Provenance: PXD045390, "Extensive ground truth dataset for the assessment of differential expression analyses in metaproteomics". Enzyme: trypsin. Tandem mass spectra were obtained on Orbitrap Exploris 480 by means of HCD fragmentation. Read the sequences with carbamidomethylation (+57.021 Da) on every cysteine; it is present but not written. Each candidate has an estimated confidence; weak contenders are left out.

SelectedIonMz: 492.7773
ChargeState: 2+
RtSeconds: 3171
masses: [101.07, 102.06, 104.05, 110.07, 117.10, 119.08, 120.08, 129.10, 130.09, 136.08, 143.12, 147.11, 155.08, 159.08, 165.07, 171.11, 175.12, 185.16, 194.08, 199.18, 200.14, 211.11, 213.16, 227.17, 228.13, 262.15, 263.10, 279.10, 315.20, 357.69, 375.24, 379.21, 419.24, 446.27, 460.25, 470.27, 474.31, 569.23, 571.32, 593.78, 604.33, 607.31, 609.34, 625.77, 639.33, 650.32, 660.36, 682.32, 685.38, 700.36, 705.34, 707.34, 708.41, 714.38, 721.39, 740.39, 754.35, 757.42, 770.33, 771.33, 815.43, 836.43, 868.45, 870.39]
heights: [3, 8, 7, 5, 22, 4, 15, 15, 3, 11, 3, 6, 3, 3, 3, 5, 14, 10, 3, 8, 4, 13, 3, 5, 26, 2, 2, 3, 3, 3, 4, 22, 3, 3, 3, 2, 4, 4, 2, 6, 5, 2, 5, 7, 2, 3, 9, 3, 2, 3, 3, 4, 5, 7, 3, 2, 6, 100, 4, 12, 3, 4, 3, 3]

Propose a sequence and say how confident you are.
VQPGEVLSR [confident, 99%]

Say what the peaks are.
175.12 -> y1 | 262.15 -> y2 | 375.24 -> y3 | 660.36 -> y6 | 757.42 -> y7 | 379.21 -> y7++ | 228.13 -> b2 | 740.39 -> y7-NH3 | 868.45 -> y8-NH3 | 211.11 -> b2-NH3 | 200.14 -> a2 | 155.08 -> int(PG) | 185.16 -> int(VL-CO) | 213.16 -> int(VL) | 101.07 -> Imm-Q | 102.06 -> Imm-E